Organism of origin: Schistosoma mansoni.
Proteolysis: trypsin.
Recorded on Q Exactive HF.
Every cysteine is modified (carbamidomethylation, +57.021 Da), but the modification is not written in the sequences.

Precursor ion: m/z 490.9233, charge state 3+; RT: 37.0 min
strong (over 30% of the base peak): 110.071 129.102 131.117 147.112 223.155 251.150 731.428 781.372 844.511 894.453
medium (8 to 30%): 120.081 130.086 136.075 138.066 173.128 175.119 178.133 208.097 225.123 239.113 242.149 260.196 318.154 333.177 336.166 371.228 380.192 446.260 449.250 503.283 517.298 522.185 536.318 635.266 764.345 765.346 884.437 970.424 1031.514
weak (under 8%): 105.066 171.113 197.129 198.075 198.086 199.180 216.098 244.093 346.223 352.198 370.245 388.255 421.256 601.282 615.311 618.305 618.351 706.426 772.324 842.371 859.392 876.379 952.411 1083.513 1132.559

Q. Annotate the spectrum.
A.
- 110.07: Imm-H
- 129.10: y1-H2O
- 130.09: y1-NH3
- 136.08: Imm-Y
- 147.11: y1
- 216.10: internal-DQ-CO
- 225.12: b2-NH3
- 239.11: internal-TH
- 242.15: b2
- 244.09: internal-DQ
- 260.20: y2
- 318.15: internal-PTH-H2O
- 336.17: internal-PTH
- 352.20: internal-THI
- 370.25: y3-H2O
- 371.23: y3-NH3
- 388.26: y3
- 449.25: internal-PTHI
- 503.28: y4
- 522.19: internal-YDDQ
- 601.28: y5-NH3
- 615.31: y10^2
- 618.31: y5
- 764.35: y6-NH3
- 781.37: y6
- 894.45: y7
- 1031.51: y8
- 1083.51: b9
- 1132.56: y9

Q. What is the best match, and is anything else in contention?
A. LQPTHIYDDQIK
Chance of being right: 99%
Alternatives: none
Likely also present: HLLTALGEK, 2+, precursor 491.29. Ions: b2 251.15, y3 333.18, y4 446.26, y5 517.30, b5 536.32, b7 706.43, y7 731.43, y8 844.51